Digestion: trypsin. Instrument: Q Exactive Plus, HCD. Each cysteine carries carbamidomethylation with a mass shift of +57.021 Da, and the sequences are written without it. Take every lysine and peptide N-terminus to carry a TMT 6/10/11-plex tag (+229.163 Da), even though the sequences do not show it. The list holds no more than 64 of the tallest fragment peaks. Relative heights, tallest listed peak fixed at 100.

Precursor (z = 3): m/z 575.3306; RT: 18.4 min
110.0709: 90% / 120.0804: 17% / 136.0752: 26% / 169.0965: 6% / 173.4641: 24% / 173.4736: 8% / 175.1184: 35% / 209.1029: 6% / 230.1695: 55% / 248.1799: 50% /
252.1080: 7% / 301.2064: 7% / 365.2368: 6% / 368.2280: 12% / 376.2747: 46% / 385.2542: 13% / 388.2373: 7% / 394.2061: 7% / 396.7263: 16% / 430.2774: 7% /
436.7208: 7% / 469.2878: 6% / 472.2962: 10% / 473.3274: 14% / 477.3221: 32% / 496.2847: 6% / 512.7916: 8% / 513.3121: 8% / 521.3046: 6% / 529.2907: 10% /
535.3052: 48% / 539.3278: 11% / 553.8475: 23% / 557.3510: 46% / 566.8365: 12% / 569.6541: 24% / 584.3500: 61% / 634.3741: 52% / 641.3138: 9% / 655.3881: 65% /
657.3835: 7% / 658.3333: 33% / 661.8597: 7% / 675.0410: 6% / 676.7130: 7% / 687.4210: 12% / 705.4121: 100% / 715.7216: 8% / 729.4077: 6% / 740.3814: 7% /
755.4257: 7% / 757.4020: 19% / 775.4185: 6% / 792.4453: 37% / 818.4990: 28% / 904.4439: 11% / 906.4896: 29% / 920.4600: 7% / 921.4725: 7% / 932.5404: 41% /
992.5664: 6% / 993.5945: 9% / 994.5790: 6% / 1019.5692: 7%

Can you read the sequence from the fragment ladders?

In neutral form, the 3+ precursor at m/z 575.3306 has a mass of 1722.970 Da.

y-ion series, C-terminus onward, starting at 19.018 (water plus a proton):
y1 175.1184: +156.1006 = R
y3 385.2542: +210.1358 = a gap that fits L/I + P (order open)
y4 513.3121: +128.0579 = Q
y5 584.3500: +71.0379 = A
y6 655.3881: +71.0381 = A
y7 792.4453: +137.0572 = H
y8 906.4896: +114.0443 = N
y9 1019.5692: +113.0796 = L/I
Last y ion to whole peptide (MH+): 704.41 = an unresolved gap

For the b series, read from the N-terminus and start from a proton (1.007):
b1 301.2064: +300.1991 = A with the terminal +229.16
b2 388.2373: +87.0309 = S
b3 535.3052: +147.0679 = F
b4 634.3741: +99.0689 = V
b5 705.4121: +71.0380 = A
b6 818.4990: +113.0869 = L/I
b7 932.5404: +114.0414 = N

Combined: ASFVALNHAAQ<210.1358>R. These steps give only the mass of each gap. Read L as L or I.

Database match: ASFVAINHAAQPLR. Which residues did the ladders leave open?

PL weighs 210.137, for the gap of 210.1358.
Whole peptide: calculated 1722.973 Da, measured 1722.970.

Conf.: high
Matched peaks: 175.1184 is y1, 385.2542 is y3, 513.3121 is y4, 584.3500 is y5, 655.3881 is y6, 792.4453 is y7, 396.7263 is y7++, 906.4896 is y8, 1019.5692 is y9, 301.2064 is b1, 388.2373 is b2, 535.3052 is b3, 634.3741 is b4, 705.4121 is b5, 818.4990 is b6, 932.5404 is b7, 368.2280 is y3-NH3, 496.2847 is y4-NH3, 775.4185 is y7-NH3, 661.8597 is b11-NH3++, 569.6541 is precursor-NH3+++, 209.1029 is int HA, 252.1080 is int NH, 110.0709 is imm. H, 120.0804 is imm. F, 230.1695 is cleaved tag